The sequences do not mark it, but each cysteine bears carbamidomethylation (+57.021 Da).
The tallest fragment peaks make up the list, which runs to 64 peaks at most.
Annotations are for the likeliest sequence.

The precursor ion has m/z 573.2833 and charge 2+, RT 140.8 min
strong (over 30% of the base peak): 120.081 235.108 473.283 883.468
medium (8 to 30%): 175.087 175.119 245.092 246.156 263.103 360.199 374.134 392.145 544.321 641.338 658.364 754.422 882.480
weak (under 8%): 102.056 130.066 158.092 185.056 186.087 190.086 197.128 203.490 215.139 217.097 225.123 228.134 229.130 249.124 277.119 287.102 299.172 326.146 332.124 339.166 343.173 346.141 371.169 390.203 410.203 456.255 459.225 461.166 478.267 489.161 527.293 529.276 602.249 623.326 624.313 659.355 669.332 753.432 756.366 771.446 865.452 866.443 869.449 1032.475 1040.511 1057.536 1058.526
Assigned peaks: [(175.119, "y1"), (246.156, "y2"), (360.199, "y3"), (473.283, "y4"), (544.321, "y5"), (641.338, "y6"), (754.422, "y7"), (883.468, "y8"), (263.103, "b2"), (392.145, "b3"), (602.249, "b5"), (158.092, "y1-NH3"), (229.130, "y2-NH3"), (343.173, "y3-NH3"), (456.255, "y4-NH3"), (527.293, "y5-NH3"), (624.313, "y6-NH3"), (865.452, "y8-H2O"), (866.443, "y8-NH3"), (245.092, "b2-H2O"), (374.134, "b3-H2O"), (235.108, "a2"), (186.087, "internal-NA"), (228.134, "internal-LN"), (249.124, "internal-FE-CO"), (277.119, "internal-FE"), (299.172, "internal-ALN"), (390.203, "internal-FEL"), (102.056, "immonium E"), (120.081, "immonium F")]
Candidate: DFELN[Ammonia-loss]ALNAR - 0.75

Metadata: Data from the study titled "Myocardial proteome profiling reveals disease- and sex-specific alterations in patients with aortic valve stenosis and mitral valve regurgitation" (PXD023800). The biological material was derived from Homo sapiens. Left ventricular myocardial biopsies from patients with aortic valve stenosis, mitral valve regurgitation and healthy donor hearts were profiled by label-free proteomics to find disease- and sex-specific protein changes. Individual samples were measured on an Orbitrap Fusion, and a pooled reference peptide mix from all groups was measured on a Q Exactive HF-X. Sample details: run type: pooled QC; method: Q Exactive HF-X, label-free data-dependent acquisition, unfractionated. Protein digestion was performed with trypsin. For these spectra the fragmentation method was HCD.